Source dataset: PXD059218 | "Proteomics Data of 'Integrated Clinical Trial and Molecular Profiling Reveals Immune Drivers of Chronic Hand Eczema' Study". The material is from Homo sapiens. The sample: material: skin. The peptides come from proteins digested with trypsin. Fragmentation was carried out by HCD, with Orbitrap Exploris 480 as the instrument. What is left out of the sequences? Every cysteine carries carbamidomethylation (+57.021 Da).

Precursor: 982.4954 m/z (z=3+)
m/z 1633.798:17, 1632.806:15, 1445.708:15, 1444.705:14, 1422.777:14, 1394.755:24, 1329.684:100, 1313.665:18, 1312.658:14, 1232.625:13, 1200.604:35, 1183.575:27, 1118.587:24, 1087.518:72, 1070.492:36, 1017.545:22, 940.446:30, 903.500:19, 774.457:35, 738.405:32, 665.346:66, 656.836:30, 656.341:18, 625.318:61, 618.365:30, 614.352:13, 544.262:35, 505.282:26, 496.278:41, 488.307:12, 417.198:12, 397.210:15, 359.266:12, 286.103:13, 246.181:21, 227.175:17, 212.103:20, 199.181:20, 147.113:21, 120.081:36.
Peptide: ILQGNENGNFIISTDPNTNEGVLCVVK
Posterior probability: 99%
Elemental formula: C126H205N35O44S; Error: +1.5 ppm; Matched intensity: 75%; Source protein: Desmocollin-1 (DSC1, Q08554); Location: 394-420; Precursor neutral mass: 2944.464 Da; Order not fixed by the main ion series: Q3-N9, S13-T14, G21-V22, C24-V25
Annotated peaks:
m/z 1633.798:17 <y15 13C>, 1632.806:15 <y15>, 1445.708:15 <y13 13C>, 1444.705:14 <y13>, 1422.777:14 <?>, 1394.755:24 <?>, 1329.684:100 <y12>, 1313.665:18 <y12-NH3 13C>, 1312.658:14 <y12-NH3>, 1232.625:13 <y11>, 1200.604:35 <b11>, 1183.575:27 <b11-NH3>, 1118.587:24 <y10>, 1087.518:72 <b10>, 1070.492:36 <b10-NH3>, 1017.545:22 <y9>, 940.446:30 <b9>, 903.500:19 <y8>, 774.457:35 <y7>, 738.405:32 <?>, 665.346:66 <y12²⁺>, 656.836:30 <y12-NH3²⁺>, 656.341:18 <y12-H2O²⁺>, 625.318:61 <?>, 618.365:30 <y5>, 614.352:13 <?>, 544.262:35 <?>, 505.282:26 <y4>, 496.278:41 <?>, 488.307:12 <?>, 417.198:12 <internal ISTD>, 397.210:15 <?>, 359.266:12 <?>, 286.103:13 <?>, 246.181:21 <y2>, 227.175:17 <b2>, 212.103:20 <internal PN>, 199.181:20 <a2>, 147.113:21 <y1>, 120.081:36 <imm(F)>.